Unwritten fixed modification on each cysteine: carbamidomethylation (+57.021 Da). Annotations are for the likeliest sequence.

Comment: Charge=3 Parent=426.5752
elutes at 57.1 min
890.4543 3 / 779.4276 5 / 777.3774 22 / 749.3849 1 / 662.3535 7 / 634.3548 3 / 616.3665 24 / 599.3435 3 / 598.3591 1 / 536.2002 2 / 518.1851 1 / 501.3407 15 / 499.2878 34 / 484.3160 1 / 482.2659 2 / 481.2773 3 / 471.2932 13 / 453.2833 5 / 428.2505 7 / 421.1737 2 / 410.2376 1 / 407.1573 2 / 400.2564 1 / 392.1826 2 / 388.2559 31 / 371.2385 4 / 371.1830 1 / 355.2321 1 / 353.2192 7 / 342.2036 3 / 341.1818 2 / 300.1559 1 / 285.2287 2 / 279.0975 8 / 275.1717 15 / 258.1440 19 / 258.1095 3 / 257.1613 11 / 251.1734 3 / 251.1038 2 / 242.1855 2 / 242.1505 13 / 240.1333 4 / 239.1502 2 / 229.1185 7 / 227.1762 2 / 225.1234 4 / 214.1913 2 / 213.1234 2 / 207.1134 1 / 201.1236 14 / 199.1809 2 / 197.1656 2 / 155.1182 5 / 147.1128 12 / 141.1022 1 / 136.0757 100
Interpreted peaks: 136.0757 = Imm-Y, 147.1128 = y1, 199.1809 = internal-IL-28, 201.1236 = internal-DI-28, 214.1913 = a2, 227.1762 = internal-IL, 229.1185 = internal-DI, 242.1505 = internal-LQ, 242.1855 = b2, 251.1038 = internal-YD-28, 251.1734 = y4^2+, 257.1613 = y2-18, 258.1095 = internal-EGA, 258.1440 = y2-17, 275.1717 = y2, 279.0975 = internal-YD, 300.1559 = internal-IEG, 342.2036 = internal-DIL, 353.2192 = b3-18, 355.2321 = internal-ILQ, 388.2559 = y3, 392.1826 = internal-YDI, 400.2564 = a4, 407.1573 = internal-GAYD, 410.2376 = b4-18, 421.1737 = internal-EGAY, 428.2505 = b4, 471.2932 = a5, 481.2773 = b5-18, 482.2659 = b5-17, 484.3160 = y4-17, 499.2878 = b5, 501.3407 = y4, 598.3591 = y5-18, 599.3435 = y5-17, 616.3665 = y5, 634.3548 = a6, 662.3535 = b6, 749.3849 = a7, 777.3774 = b7, 779.4276 = y6, 890.4543 = b8
Shortlist:
1) KIEGAYDILQK (secure, 99%)
Formula: C58H96N14O18; Monoisotopic mass: 1276.7027 Da; Error: +0.8 ppm; Matched intensity: 92%; Cleavages seen: 8 of 10; Neutral mass: 1276.704 Da; Residues the ladder does not order: K1-I2, E3-G4

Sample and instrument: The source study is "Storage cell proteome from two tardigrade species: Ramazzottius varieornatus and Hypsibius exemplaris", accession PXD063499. Species listed for the study: Ramazzottius varieornatus and Hypsibius exemplaris. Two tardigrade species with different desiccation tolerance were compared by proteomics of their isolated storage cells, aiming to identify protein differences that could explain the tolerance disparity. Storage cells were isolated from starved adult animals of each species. The sample: material: storage cells; treatment: starved 48 h. Digestion was done with trypsin. Fragmentation by HCD; spectra measured on Orbitrap Exploris 480.